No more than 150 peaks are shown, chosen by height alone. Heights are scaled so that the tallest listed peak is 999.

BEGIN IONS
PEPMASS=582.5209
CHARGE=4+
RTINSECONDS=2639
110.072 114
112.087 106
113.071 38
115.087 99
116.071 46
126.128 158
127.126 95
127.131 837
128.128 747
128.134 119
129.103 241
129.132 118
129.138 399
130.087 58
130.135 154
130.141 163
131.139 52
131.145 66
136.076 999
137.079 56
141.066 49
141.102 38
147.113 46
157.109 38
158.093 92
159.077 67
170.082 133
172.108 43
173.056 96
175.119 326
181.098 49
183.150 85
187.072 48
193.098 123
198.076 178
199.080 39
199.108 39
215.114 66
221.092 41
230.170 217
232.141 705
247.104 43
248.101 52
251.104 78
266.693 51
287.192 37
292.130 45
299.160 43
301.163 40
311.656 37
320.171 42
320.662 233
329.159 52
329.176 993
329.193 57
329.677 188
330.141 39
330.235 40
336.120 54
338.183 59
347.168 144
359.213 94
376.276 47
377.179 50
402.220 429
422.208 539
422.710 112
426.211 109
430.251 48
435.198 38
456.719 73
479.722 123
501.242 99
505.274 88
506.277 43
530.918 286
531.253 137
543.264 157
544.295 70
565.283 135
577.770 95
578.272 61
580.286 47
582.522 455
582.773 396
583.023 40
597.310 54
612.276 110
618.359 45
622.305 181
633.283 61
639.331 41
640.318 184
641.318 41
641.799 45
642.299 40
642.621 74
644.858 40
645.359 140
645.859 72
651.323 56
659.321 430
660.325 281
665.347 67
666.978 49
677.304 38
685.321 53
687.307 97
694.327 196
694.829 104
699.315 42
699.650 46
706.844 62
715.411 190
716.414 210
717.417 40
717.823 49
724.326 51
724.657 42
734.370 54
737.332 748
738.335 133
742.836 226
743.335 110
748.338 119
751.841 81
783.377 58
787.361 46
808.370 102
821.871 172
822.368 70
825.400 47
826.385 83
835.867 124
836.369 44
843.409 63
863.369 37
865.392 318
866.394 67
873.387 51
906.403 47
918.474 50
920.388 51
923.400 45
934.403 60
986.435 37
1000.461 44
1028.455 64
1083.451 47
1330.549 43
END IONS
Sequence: (tmt)-GDYGDAGYQGRDGEPGRDGR [99%]
Calculated mass: 2326.0526 Da; Share of listed intensity explained: 70%; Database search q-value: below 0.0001; Precursor neutral mass: 2326.054 Da
Marked peaks: 136.076 = imm. Y, 329.176 = y6++, 127.131 = reporter ion, 737.332 = b5, 128.128 = reporter ion, 232.141 = y2, 422.208 = y8++, 582.522 = precursor++++, 402.220 = b2, 129.138 = reporter ion, 582.773 = precursor++++ isotope, 175.119 = y1, 865.392 = b7, 530.918 = y15+++, 320.662 = y6-NH3++, 742.836 = b12++, 230.170 = cleaved tag, 329.677 = y6++ isotope, 640.318 = y6-NH3, 622.305 = b4, 130.141 = reporter ion, 126.128 = reporter ion, 543.264 = y5-NH3, 130.135 = reporter ion, 347.168 = y3, 531.253 = y15+++ isotope, 565.283 = b3, 738.335 = b5 isotope, 835.867 = b14++, 479.722 = y9++, 193.098 = int YG-CO, 128.134 = reporter ion, 129.132 = reporter ion, 422.710 = y8++ isotope, 743.335 = b12++ isotope, 426.211 = int PGRD, 112.087 = imm. R-NH3, 808.370 = b6, 173.056 = int GD, 127.126 = reporter ion, 577.770 = y11-NH3++, 158.093 = y1-NH3, 826.385 = y8-NH3, 751.841 = y14-NH3++, 642.621 = y18+++, 866.394 = b7 isotope, 159.077 = int DA-CO, 215.114 = y2-NH3, 131.145 = reporter ion, 1028.455 = b8, 843.409 = y8, 578.272 = y11-NH3++ isotope, 137.079 = imm. Y isotope, 336.120 = int DYG, 685.321 = b11++, 131.139 = reporter ion, 329.159 = y3-H2O, 873.387 = y17-NH3++, 187.072 = int DA, 825.400 = y8-H2O, 699.650 = b18+++ isotope, 787.361 = y15-NH3++, 292.130 = int YQ, 641.799 = y12-NH3++, 836.369 = b14++ isotope, 1000.461 = a8, 699.315 = b18+++, 320.171 = y6-H2O++, 221.092 = int YG, 641.318 = y6-NH3 isotope, 639.331 = y6-H2O, 583.023 = precursor++++ 2nd isotope, 642.299 = y12-NH3++ isotope, 330.141 = y3-NH3, 157.109 = y1-H2O, 287.192 = b1

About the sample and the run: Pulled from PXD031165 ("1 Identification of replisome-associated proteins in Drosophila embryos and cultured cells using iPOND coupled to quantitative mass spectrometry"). The specimen is from Drosophila melanogaster. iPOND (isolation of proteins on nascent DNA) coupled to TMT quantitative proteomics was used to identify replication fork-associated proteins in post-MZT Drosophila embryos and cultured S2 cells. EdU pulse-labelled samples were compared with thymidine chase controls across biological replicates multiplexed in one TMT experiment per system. Recorded for this sample: extract: iPOND streptavidin pull-down of EdU-labelled nascent chromatin; multiplexed conditions: EdU pulse and thymidine chase replicates. The proteins had been digested by trypsin. Fragmentation was done with HCD.